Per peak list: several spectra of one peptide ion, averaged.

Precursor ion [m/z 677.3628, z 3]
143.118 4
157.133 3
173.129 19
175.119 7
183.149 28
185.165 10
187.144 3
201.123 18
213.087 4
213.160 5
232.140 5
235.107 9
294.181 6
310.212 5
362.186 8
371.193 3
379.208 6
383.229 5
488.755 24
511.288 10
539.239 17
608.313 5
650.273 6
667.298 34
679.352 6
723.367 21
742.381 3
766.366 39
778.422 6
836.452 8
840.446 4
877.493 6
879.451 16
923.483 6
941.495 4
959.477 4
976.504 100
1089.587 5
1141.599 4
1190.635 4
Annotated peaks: 175.119 y1; 232.140 y2; 379.208 y3; 539.239 y4; 667.298 y5; 766.366 y6; 879.451 y7; 976.504 y8; 488.755 y8^2; 1089.587 y9; 1190.635 y10; 201.123 b2; 840.446 b8; 941.495 b9; 362.186 y3-NH3; 650.273 y5-NH3; 959.477 y8-NH3; 923.483 b9-H2O; 173.129 a2; 185.165 int(LV-CO); 213.160 int(LV); 310.212 int(PLV); 383.229 int(PLTA); 511.288 int(PLTAQ)
Possible sequences:
* VTPLTAQETLPLVQC(cam)FGR (99%)
Molecular formula: C90H148N24O27S
Cleavages seen: 11 of 17
Source protein: Molybdopterin molybdenumtransferase (moeA, P12281)
Protein positions: 21-38
Species: Escherichia coli
Order taken from the database: V1-T2, P3-E8

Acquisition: Derived from Escherichia coli. Fragmentation used: HCD.